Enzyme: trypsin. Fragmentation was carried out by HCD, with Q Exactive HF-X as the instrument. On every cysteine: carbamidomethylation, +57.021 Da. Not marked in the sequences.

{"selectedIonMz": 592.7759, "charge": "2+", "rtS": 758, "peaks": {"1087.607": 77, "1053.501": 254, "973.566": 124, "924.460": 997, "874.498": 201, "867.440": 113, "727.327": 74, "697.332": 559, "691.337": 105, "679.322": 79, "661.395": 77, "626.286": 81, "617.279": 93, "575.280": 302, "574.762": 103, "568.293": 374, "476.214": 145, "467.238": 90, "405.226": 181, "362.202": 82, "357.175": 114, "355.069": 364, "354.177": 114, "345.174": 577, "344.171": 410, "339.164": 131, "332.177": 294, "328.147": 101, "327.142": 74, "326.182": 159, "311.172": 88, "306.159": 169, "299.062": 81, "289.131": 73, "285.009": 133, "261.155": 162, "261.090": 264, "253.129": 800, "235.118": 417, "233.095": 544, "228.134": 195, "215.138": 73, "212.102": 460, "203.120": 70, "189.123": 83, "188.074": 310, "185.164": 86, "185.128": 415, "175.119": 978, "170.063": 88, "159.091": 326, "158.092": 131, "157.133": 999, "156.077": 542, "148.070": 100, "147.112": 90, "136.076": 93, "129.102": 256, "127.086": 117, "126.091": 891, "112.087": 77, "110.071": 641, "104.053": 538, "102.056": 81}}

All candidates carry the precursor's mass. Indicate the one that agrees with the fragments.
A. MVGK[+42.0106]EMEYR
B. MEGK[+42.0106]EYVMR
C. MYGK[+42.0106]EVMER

Choose B, MEGK[+42.0106]EYVMR.

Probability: 0.99
What each peak is: 175.119 (y1), 306.159 (y2), 405.226 (y3), 568.293 (y4), 697.332 (y5), 867.440 (y6), 924.460 (y7), 1053.501 (y8), 261.090 (b2), 158.092 (y1-NH3), 289.131 (y2-NH3), 679.322 (y5-H2O), 233.095 (a2), 339.164 (internal EGK[+42.0106]-H2O), 357.175 (internal EGK[+42.0106]), 102.056 (imm E), 104.053 (imm M), 112.087 (imm R-NH3), 126.091 (imm K(ac)-NH3), 136.076 (imm Y)